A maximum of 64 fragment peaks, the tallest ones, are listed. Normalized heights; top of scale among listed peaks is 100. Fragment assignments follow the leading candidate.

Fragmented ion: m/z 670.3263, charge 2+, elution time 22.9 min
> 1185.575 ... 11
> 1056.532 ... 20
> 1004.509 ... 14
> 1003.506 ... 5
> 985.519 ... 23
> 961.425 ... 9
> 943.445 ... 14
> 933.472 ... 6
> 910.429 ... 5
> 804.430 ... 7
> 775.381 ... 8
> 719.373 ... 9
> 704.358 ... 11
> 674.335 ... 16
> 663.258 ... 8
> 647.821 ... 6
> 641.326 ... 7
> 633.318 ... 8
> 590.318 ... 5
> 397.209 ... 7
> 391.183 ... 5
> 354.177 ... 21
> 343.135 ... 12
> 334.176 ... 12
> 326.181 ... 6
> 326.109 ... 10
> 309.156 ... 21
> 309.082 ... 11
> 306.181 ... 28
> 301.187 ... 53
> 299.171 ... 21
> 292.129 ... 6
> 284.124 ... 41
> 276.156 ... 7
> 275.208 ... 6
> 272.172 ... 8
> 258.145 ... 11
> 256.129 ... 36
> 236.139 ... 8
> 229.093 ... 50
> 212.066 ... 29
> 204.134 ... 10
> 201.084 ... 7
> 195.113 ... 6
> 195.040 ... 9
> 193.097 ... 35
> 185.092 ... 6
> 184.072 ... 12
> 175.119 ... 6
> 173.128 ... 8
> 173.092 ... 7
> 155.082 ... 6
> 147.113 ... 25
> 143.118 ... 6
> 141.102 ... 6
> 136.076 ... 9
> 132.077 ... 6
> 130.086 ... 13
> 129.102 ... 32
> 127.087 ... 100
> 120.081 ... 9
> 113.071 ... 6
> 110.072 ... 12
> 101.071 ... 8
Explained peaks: [(147.113, "y1"), (276.156, "y2"), (391.183, "y3"), (641.326, "y5"), (943.445, "y8"), (1056.532, "y9"), (1185.575, "y10"), (155.082, "b1"), (284.124, "b2"), (397.209, "b3"), (129.102, "y1-H2O"), (130.086, "y1-NH3"), (258.145, "y2-H2O"), (127.087, "a1"), (256.129, "a2"), (110.072, "immonium H")]
Matches:
#1 (cam)-PEINTSHLDEK | 80%
Precursor neutral mass: 1338.638 Da

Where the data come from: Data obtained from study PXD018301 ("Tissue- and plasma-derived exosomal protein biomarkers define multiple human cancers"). The study's record names Homo sapiens and Mus musculus. The study profiles the proteome of exosomes and exomeres from cancer cell lines, tissue explants, plasma and other bodily fluids to find pan-exosome markers and cancer-specific exosomal protein biomarkers. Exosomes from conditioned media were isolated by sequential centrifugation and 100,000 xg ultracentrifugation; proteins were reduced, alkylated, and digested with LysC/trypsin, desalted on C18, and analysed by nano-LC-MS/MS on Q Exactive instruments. Conditions of this sample: strain: 4T1 (breast cancer cell line); material: exosomes from cell culture supernatant; extract: sequential ultracentrifugation, tryptic digest. Enzyme used for proteolysis: trypsin. Fragmented by HCD.